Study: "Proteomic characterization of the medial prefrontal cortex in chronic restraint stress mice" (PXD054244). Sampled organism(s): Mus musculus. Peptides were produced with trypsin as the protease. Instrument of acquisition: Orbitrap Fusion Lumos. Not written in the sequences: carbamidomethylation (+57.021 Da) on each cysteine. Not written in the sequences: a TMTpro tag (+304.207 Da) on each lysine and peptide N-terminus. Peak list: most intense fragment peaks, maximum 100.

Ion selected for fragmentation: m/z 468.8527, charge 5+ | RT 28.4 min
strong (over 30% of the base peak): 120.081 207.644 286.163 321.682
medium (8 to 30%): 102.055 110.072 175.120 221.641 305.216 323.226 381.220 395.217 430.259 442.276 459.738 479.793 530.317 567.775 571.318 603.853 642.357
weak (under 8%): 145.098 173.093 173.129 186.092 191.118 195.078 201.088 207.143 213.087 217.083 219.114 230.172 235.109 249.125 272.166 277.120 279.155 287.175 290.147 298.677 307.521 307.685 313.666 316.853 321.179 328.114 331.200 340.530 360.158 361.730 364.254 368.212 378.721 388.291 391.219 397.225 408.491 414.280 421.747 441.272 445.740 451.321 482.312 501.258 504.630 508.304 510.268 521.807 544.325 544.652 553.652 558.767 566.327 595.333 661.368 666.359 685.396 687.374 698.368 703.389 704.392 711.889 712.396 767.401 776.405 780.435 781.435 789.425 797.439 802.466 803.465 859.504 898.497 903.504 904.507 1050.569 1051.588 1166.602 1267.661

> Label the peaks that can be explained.
imm. E (102.055) | imm. H (110.072) | imm. F (120.081) | int(EA-28) (173.093) | y1 (175.120) | int(AF-28) (191.118) | int(EA) (201.088) | int(TD) (217.083) | int(AF) (219.114) | b1^2 (221.641) | int(FT) (249.125) | int(FE) (277.120) | b2^2 (286.163) | y4^3 (287.175) | y2 (290.147) | tag ion (305.216) | b3^2 (321.682) | y3^2 (361.730) | b4^2 (395.217) | a1 (414.280) | y4-17^2 (421.747) | y4^2 (430.259) | b1 (442.276) | b5^2 (459.738) | y5^2 (479.793) | b6-18^2 (501.258) | y6-17^2 (521.807) | y6^2 (530.317) | b7-18^2 (558.767) | b7^2 (567.775) | b2 (571.318) | y7-17^2 (595.333) | y7^2 (603.853) | b3 (642.357) | y8^2 (661.368) | int(HKD) (685.396) | y9^2 (711.889) | y9^2 13C (712.396) | y10-18^2 (767.401) | y10^2 (776.405) | b4 (789.425) | y4 (859.504)

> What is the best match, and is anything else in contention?
HEAFETDFTVHKDR (99%)

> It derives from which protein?
Spectrin alpha chain, non-erythrocytic 1 (Sptan1, P16546), residues 1912 to 1925.